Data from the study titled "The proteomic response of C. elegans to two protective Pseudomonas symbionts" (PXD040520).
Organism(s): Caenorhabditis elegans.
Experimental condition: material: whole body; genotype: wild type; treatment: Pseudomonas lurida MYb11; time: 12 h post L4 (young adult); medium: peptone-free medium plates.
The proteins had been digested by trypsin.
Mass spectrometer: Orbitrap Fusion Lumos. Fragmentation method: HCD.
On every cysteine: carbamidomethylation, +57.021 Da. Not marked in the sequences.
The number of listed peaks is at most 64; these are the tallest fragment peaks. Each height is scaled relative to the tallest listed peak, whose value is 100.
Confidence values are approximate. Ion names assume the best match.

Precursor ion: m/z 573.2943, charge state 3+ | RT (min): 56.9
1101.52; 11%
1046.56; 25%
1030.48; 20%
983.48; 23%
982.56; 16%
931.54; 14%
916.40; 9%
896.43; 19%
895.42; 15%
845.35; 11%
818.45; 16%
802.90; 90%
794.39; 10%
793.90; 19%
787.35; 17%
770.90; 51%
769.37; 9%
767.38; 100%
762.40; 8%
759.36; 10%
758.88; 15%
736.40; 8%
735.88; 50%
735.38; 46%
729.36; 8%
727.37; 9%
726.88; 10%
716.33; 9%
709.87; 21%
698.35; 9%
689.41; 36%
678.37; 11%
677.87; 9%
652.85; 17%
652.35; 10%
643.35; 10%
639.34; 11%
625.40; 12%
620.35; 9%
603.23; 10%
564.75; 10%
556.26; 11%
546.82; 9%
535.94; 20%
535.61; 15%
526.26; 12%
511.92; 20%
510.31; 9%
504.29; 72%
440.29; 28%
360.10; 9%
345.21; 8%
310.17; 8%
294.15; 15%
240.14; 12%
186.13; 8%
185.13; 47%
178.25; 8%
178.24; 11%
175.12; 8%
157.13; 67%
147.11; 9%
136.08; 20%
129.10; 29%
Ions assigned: y(13)²⁺ = 767.38 | y(14)²⁺ = 802.90 | y(4) = 504.29 | a(2) = 157.13 | y(14)-CH4SO²⁺ = 770.90 | y(13)-CH4SO²⁺+i = 735.88 | b(2) = 185.13 | y(13)-CH4SO²⁺ = 735.38 | y(6) = 689.41 | y(1)-H2O = 129.10 | y(4)-CH4SO = 440.29 | y(9) = 1046.56 | y(12)²⁺ = 709.87 | y(13)³⁺ = 511.92 | y(14)³⁺+i = 535.94 | y(14)-H2O²⁺ = 793.90 | b(7) = 787.35 | y(9)-CH4SO = 982.56 | y(7) = 818.45 | y(14)³⁺ = 535.61 | y(2) = 294.15 | y(8) = 931.54 | y(6)-CH4SO = 625.40 | y(12)-CH4SO²⁺+i = 678.37 | y(14)-NH3²⁺ = 794.39 | y(11)²⁺ = 652.35 | y(11)-H2O²⁺ = 643.35 | a(7) = 759.36 | y(1) = 147.11 | int(N[Deamidated]DE) = 360.10 | y(12)-CH4SO²⁺ = 677.87 | y(11)-CH4SO²⁺ = 620.35 | y(6)²⁺ = 345.21 | int(GK) = 186.13
Putative peptide: LAN[Deamidated]DEKDLEGKPLM[Oxidation]K (secure, 98%)
PTMs: deamidation on N3 and oxidation on M14 | Theoretical neutral mass: 1716.8604 Da | Mass error: +0.4 ppm | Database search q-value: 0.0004 | Protein: Elongation factor 2 (eef-2, P29691) | Observed mass: 1716.861 Da